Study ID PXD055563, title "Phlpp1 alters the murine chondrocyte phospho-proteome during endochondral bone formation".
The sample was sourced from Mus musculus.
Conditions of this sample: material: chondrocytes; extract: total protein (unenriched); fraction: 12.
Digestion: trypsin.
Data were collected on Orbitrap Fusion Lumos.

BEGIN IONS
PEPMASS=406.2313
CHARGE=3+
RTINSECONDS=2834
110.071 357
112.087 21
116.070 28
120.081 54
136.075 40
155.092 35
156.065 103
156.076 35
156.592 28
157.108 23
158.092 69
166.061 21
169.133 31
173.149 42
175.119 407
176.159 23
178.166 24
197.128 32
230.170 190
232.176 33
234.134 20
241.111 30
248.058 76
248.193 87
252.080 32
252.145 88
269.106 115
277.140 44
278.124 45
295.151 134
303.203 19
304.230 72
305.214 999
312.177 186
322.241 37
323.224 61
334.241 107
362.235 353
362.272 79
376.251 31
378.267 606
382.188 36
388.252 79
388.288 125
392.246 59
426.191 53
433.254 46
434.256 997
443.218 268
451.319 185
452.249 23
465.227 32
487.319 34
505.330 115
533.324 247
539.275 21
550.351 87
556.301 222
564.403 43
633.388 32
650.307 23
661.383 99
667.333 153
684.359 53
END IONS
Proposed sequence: [+304.2071]-EVQLMHR
How sure: firm, 99%
PTMs: a TMTpro tag on the N-terminus | Elemental formula: C46[13C]7H90N14[15N]2O14S | Theoretical neutral mass: 1215.6719 Da | Share of listed intensity explained: 59% | Residues the ladder does not order: none
Explained peaks: 305.214 = whole tag, 434.256 = b1, 175.119 = y1, 110.071 = immonium H, 443.218 = y3, 533.324 = b2, 556.301 = y4, 312.177 = y2, 667.333 = y5-17, 295.151 = y2-17, 269.106 = int. MH, 505.330 = a2, 661.383 = b3, 158.092 = y1-17, 426.191 = y3-17, 684.359 = y5, 382.188 = int. LMH, 633.388 = a3, 241.111 = int. MH-28, 156.592 = y2(2+), 157.108 = y1-18, 539.275 = y4-17, 112.087 = immonium R-17